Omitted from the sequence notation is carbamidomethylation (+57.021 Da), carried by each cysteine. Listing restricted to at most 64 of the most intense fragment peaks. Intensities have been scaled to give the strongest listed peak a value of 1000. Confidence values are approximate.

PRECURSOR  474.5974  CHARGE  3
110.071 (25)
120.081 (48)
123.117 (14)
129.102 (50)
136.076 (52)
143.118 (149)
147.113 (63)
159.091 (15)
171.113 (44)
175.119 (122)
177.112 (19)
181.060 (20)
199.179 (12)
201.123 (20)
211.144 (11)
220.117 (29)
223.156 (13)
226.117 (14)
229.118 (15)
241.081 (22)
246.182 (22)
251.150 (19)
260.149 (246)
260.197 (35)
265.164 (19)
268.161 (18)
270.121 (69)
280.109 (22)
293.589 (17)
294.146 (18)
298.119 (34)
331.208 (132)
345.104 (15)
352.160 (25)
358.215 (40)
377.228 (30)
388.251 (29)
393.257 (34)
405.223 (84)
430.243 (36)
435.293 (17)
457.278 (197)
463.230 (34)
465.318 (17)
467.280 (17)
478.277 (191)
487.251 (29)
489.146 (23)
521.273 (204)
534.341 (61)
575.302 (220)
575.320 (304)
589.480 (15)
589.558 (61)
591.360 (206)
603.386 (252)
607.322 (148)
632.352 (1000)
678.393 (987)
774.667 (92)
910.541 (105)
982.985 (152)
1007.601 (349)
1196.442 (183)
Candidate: GLDEPGLHPLFVK
ID confidence: high
Modified residues: none
Chemical formula: C67H104N16O18
Calculated monoisotopic mass: 1420.7715 Da
Precursor mass error: -0.8 ppm
Cleavages seen: 7 of 12
Species: Chlamydomonas reinhardtii
Precursor neutral mass: 1420.770 Da
Residues whose order the peaks leave open: G1-L2, D3-E4, G6-H8, P9-L10
Identified fragments:
H immonium 110.07
F immonium 120.08
y1-H2O 129.10
a2 143.12
y1 147.11
b2 171.11
y2 246.18
y3 393.26
y5 603.39
y8 910.54
y9 1007.60

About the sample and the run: Biological source: Chlamydomonas reinhardtii. Cells disrupted with glass beads; membrane-enriched pellet solubilized in SDS/Laemmli, stacked in NuPAGE gel, in-gel trypsin digestion; nanoLC-MS/MS on a C18 column with 120-min gradient, Q Exactive HF, label-free. The sample: material: cells, membrane-enriched pellet; treatment: control (UV-B blocked); time: 16 h; medium: High Salt Medium. Protein digestion was performed with trypsin. Acquisition instrument: Q Exactive HF.